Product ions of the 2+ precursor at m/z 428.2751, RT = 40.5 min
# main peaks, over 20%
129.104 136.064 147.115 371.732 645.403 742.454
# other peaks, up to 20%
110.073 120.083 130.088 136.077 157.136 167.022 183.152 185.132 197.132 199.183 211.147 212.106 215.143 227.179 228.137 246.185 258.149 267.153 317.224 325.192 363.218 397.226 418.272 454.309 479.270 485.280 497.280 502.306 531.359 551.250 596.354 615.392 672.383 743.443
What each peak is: 147.115 y1+; 246.185 y2+; 317.224 y3+; 418.272 y4+; 531.359 y5+; 645.403 y6+; 742.454 y7+; 371.732 y7++; 211.147 b2+; 325.192 b3+; 129.104 y1-H2O+; 130.088 y1-NH3+; 363.218 y7-NH3++; 183.152 a2+; 197.132 internal-IT-H2O; 212.106 internal-PN; 215.143 internal-IT; 228.137 internal-NI; 497.280 internal-PNITA
Candidate: IPNITAVK [99%]
Modifications: none; Formula: C39H70N10O11; Calculated monoisotopic mass: 854.5226 Da; Precursor error: +15.3 ppm; Species: Brochothrix thermosphacta; Observed mass: 854.536 Da; Stretches of unproven order: none

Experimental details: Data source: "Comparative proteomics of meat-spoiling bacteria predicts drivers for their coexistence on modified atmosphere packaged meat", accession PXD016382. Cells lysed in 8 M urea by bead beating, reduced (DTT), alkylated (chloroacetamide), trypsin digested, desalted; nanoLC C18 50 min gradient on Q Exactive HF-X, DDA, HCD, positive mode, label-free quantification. For digestion, trypsin was used. MS2 spectra: HCD, acquired on Q Exactive HF-X.